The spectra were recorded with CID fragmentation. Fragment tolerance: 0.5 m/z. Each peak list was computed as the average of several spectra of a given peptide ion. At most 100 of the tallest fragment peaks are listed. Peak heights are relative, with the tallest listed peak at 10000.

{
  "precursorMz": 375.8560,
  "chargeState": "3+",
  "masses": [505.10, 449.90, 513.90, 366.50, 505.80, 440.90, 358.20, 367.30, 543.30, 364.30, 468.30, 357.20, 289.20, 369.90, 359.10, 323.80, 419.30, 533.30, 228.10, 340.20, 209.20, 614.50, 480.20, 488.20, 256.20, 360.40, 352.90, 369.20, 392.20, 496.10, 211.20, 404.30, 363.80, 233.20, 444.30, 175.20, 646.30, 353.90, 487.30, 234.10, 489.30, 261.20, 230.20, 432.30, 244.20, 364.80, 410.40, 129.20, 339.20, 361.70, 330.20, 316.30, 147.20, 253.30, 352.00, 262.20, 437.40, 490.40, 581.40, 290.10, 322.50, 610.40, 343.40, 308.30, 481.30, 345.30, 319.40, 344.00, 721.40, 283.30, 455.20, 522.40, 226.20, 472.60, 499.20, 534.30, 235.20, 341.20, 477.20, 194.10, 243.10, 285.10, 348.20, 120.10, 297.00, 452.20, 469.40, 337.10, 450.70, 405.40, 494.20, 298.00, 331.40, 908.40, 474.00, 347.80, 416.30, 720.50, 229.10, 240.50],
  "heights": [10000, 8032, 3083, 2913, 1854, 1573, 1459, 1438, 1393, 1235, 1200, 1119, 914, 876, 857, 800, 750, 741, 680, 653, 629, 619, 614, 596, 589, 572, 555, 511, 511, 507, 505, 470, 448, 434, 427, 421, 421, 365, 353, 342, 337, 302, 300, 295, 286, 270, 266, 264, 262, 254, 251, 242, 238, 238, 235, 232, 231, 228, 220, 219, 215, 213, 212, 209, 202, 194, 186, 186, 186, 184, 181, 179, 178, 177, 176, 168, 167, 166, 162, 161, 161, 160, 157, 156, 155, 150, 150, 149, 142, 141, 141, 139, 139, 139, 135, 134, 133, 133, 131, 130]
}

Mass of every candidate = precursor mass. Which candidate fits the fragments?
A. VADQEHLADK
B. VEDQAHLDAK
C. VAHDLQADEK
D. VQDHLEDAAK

It's D: VQDHLEDAAK. Looking at matched b and y ions, we get 7 for A, 11 for B, 5 for C and 19 for D.

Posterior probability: 0.99
Assigned peaks: y1 = 147.20 | b2 = 228.10 | y3 = 289.20 | y6(2+) = 323.80 | b6(2+) = 361.70 | prec-H2O(3+) = 369.90 | y7(2+) = 392.20 | y4 = 404.30 | y4 M+1 = 405.40 | b7(2+) = 419.30 | y8-H2O(2+) = 440.90 | y8(2+) = 449.90 | b4 = 480.20 | b4 M+1 = 481.30 | y9-H2O(2+) or y9-NH3(2+) = 505.10 | y9(2+) = 513.90 | y5 = 533.30 | y5 M+1 = 534.30 | y6 = 646.30